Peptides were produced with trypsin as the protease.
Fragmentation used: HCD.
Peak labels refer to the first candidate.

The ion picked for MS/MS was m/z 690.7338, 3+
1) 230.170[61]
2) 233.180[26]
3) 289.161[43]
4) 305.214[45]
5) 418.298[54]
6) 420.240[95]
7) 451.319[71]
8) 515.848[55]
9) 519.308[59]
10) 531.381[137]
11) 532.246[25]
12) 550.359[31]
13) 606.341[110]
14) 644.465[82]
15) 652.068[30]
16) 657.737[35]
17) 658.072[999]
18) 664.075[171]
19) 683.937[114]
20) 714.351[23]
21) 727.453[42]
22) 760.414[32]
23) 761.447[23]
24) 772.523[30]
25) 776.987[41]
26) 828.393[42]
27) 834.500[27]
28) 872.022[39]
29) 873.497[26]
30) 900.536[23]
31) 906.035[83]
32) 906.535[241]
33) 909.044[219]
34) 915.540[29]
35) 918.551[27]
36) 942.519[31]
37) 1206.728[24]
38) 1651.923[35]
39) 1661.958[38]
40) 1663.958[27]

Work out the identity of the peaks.
451.319: y1 +K(tmtpro)
515.848: y3(2+) +FK(tmtpro)
420.240: b1 +(tmtpro)-D
519.308: b2 +V
606.341: b3 +S
760.414: b5 +PG
873.497: b6 +I
550.359: y4-H3PO4(2+)
683.937: y7-H3PO4(2+)
727.453: y8-H3PO4(2+)
776.987: y9-H3PO4(2+)
942.519: b7-H3PO4
761.447: b9-H3PO4(2+)
658.072: parent-H3PO4(3+)
305.214: whole tag

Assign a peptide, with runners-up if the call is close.
- (tmtpro)-DVSPGIS(ph)FK(tmtpro)K(tmtpro) [0.99]

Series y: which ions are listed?
y1 and y3.

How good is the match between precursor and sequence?
Theory gives m/z 690.7321; the error is then +2.5 ppm.

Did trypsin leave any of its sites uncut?
Count: 1. Location: after K9.

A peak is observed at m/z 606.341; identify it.
m/z 606.341, ion b3, the first 3 residues (DVS), charge 1+.